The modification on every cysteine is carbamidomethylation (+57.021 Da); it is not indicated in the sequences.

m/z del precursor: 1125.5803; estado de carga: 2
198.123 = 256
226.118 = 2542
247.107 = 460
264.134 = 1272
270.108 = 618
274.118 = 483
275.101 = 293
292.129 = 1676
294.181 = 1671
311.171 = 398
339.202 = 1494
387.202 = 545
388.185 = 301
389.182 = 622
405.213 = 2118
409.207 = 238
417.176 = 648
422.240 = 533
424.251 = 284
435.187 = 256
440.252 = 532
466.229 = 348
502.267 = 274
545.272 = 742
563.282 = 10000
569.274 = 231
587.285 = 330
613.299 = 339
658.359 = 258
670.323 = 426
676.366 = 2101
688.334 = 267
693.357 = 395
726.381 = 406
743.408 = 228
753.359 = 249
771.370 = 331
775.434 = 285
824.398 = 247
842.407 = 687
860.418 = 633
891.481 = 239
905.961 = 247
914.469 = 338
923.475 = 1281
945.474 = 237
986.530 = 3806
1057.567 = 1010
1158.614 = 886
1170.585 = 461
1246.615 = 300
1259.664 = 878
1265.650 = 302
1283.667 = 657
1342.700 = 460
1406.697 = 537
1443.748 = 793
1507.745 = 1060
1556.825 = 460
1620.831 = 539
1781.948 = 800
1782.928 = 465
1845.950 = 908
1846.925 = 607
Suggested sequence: QYLPQLTM[Oxidation]TTAPNVLPGDFK (0.99)
Modifications: oxidation on M8
Elemental formula: C102H160N24O31S
Calculated monoisotopic mass: 2249.1402 Da
Mass error: +2.6 ppm
Backbone bonds with an ion: 16 of 19
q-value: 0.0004
Neutral mass: 2249.146 Da
Peak annotations: 294.181 [y2], 409.207 [y3], 466.229 [y4], 563.282 [y5], 676.366 [y6], 775.434 [y7], 986.530 [y9], 1057.567 [y10], 1158.614 [y11], 1259.664 [y12], 1406.697 [y13], 1507.745 [y14], 1620.831 [y15], 1845.950 [y17], 923.475 [y17++], 292.129 [b2], 405.213 [b3], 502.267 [b4], 743.408 [b6], 545.272 [y5-H2O], 658.359 [y6-H2O], 1342.700 [y13-CH4SO], 1443.748 [y14-CH4SO], 1556.825 [y15-CH4SO], 1781.948 [y17-CH4SO], 914.469 [y17-H2O++], 274.118 [b2-H2O], 275.101 [b2-NH3], 387.202 [b3-H2O], 388.185 [b3-NH3], 613.299 [b5-NH3], 726.381 [b6-NH3], 1246.615 [b11-H2O], 264.134 [a2], 198.123 [PQ-CO internal], 226.118 [PQ internal], 270.108 [PGD internal], 311.171 [PNV internal], 339.202 [LPQ internal], 417.176 [PGDF internal], 440.252 [PQLT internal], 587.285 [PQLTM[Oxidation] internal], 688.334 [PQLTM[Oxidation]T internal]

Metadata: This one is from Ursus arctos arctos. EDTA plasma denatured with deoxycholate, reduced, alkylated, 50K MWCO filtration, permeate trypsin digested, StageTip desalted; nanoLC (C18, 60 min gradient) Q Exactive HF, data-dependent top-20 HCD, positive mode. Sample conditions: material: blood plasma (EDTA); extract: 50K MWCO filter permeate. Proteins were cut into peptides with trypsin. Tandem mass spectra were obtained on Q Exactive HF by means of HCD fragmentation.